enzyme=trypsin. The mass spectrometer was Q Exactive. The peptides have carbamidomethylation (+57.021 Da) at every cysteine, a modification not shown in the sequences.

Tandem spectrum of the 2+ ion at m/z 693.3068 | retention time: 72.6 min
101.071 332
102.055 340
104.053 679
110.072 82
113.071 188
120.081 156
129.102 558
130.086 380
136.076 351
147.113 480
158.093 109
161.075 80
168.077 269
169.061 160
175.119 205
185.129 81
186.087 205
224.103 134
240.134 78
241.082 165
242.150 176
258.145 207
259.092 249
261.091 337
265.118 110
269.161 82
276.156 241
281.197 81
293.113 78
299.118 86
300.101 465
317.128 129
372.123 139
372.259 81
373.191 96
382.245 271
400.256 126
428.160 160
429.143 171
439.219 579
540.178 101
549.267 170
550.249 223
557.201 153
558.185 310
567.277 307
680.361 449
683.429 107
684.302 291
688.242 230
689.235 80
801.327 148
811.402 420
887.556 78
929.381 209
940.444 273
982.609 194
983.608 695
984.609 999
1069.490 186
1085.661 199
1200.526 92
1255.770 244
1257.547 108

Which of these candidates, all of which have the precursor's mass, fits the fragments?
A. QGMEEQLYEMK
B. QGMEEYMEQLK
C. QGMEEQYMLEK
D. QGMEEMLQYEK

Choose D, QGMEEMLQYEK. Series b and y, matched ions: 8 for A, 8 for B, 9 for C and 12 for D.

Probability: 99%
Annotation: a1 101.07, imm E 102.06, imm M 104.05, y1-H2O 129.10, y1-NH3 130.09, imm Y 136.08, y1 147.11, a2 158.09, b2-H2O 168.08, b2-NH3 169.06, b2 186.09, internal EE-H2O 241.08, internal LQ 242.15, y2-H2O 258.15, internal EE 259.09, internal ME 261.09, internal YE-CO 265.12, y2 276.16, internal YE 293.11, b3-H2O 299.12, b3-NH3 300.10, b3 317.13, internal MLQ 373.19, b4-H2O 428.16, b4-NH3 429.14, y3 439.22, y4-H2O 549.27, y4-NH3 550.25, b5-H2O 557.20, b5-NH3 558.19, y4 567.28, y5 680.36, prec-H2O++ 684.30, b6-H2O 688.24, b7-H2O 801.33, y6 811.40, b8-H2O 929.38, y7 940.44, y8 1069.49, y9 1200.53, y10 1257.55